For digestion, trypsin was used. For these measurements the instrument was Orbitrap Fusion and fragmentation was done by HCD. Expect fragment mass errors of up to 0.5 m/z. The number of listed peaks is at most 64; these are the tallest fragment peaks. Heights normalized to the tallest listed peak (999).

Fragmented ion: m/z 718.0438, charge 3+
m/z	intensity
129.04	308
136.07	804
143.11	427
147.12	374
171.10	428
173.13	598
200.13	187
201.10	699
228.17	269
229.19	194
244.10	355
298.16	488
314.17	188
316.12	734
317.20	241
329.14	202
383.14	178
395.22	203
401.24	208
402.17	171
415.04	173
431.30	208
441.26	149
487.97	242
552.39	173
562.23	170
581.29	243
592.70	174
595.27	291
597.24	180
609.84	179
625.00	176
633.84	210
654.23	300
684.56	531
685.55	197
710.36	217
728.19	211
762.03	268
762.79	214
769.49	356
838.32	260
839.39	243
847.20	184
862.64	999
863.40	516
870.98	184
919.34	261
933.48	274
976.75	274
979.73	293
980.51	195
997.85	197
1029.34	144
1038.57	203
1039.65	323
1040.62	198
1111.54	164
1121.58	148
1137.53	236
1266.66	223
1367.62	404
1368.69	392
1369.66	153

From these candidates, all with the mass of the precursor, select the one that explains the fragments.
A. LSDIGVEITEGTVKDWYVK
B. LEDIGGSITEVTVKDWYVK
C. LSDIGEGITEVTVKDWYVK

Answer: C
Count the b and y ions that match: 11 for A, 11 for B and 17 for C.

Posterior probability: 0.99
Interpreted peaks:
m/z 862.64: y15(2+)
m/z 136.07: imm. Y
m/z 316.12: b3
m/z 201.10: b2
m/z 173.13: a2
m/z 684.56: y11(2+)
m/z 298.16: b3-H2O or y4(2+)
m/z 1367.62: y11
m/z 1368.69: y11 M+1
m/z 147.12: y1
m/z 769.49: y13(2+)
m/z 129.04: y1-H2O
m/z 654.23: b7-H2O
m/z 595.27: y4
m/z 976.75: y17(2+)
m/z 228.17: y2-H2O
m/z 919.34: y16(2+) or y7-H2O
m/z 838.32: y6
m/z 1137.53: y9
m/z 1266.66: y10
m/z 710.36: y5
m/z 633.84: y10(2+)
m/z 401.24: a4
m/z 1038.57: y8
m/z 597.24: b6-H2O
m/z 625.00: y10-H2O(2+)